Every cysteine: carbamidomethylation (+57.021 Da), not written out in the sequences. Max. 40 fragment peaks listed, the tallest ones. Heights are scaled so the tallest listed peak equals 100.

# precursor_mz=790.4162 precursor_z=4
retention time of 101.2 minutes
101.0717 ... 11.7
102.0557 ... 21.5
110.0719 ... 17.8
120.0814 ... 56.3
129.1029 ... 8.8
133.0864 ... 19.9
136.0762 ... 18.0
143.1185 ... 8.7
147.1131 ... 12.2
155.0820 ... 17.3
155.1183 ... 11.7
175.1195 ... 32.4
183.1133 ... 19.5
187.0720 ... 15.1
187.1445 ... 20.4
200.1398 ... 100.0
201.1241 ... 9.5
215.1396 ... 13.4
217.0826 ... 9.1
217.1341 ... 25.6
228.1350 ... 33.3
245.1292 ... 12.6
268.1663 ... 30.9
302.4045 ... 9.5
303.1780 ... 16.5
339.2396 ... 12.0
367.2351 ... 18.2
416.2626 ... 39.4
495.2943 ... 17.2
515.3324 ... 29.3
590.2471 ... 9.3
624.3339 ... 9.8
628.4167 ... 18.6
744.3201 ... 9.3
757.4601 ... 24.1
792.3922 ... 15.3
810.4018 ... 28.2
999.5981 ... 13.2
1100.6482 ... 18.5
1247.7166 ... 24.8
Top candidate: NLPGLVQEGEPFSEEATLFTK(+114.04)ELVLQR, strong, 90%
Calculated mass: 3157.6295 Da | Share of listed intensity explained: 76% | Backbone bonds with an ion: 11 of 26 | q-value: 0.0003 | From protein: Staphylococcal nuclease domain-containing protein 1 (SND1, Q7KZF4) | Residues whose order the peaks leave open: N1-L2, P3-L5, V6-L18
Fragment ions:
200.1398	a2
120.0814	immonium F
416.2626	y3
228.1350	b2
175.1195	y1
268.1663	internal LPG
515.3324	y4
217.1341	internal PF-28
1247.7166	y9
757.4601	y6
102.0557	immonium E
187.1445	internal TL-28
628.4167	y5
1100.6482	y8
367.2351	internal PGLV
155.0820	internal PG
495.2943	b5
303.1780	y2
187.0720	internal EG
215.1396	internal TL
999.5981	y7
245.1292	internal PF
101.0717	immonium Q
624.3339	internal PGLVQE
590.2471	internal PFSEE
217.0826	internal SE

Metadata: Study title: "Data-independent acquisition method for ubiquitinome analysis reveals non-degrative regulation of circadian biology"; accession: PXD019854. Origin (species): Homo sapiens. Sample details: strain: U2OS; material: cells; treatment: MG132 (proteasome inhibitor); dose: 10 µM; time: 4 h; medium: DMEM with 10% fetal bovine serum; extract: diGly (K-ε-GG) antibody enrichment; fraction: pool P2. The peptides result from digestion with trypsin. For these measurements the instrument was Q Exactive and fragmentation was done by HCD.